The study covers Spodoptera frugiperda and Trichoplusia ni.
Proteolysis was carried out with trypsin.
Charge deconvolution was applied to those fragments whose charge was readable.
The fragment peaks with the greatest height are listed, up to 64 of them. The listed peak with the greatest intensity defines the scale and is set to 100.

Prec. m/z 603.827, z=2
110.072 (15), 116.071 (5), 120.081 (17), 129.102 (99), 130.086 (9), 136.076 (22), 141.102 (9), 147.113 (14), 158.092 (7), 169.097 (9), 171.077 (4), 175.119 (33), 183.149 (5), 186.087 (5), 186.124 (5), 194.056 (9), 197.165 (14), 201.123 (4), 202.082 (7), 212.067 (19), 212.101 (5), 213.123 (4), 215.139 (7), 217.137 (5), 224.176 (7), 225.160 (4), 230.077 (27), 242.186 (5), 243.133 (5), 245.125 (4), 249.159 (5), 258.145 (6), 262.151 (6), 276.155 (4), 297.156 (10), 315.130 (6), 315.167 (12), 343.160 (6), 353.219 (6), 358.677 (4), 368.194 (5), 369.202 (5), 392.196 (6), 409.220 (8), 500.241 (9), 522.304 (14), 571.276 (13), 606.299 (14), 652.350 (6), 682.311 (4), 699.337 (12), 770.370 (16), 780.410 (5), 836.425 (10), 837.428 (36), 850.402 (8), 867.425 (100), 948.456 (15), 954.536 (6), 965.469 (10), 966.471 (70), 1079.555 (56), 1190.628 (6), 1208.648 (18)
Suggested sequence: KLEGQELFSR (confidence 99%)
Mods: none; Formula: C53H87N15O17; Theoretical neutral mass: 1205.6404 Da; Share of listed intensity explained: 15%; Cleavages seen: 6 of 9; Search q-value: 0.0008; Observed mass: 1205.639 Da
Fragment ions: 120.08 is immonium F; 158.09 is y1-NH3; 175.12 is y1; 224.18 is b2-H2O; 225.16 is b2-NH3; 242.19 is b2; 245.13 is y2-NH3; 262.15 is y2; 353.22 is b3-H2O; 392.20 is y3-NH3; 409.22 is y3; 522.30 is y4; 836.43 is y7; 965.47 is y8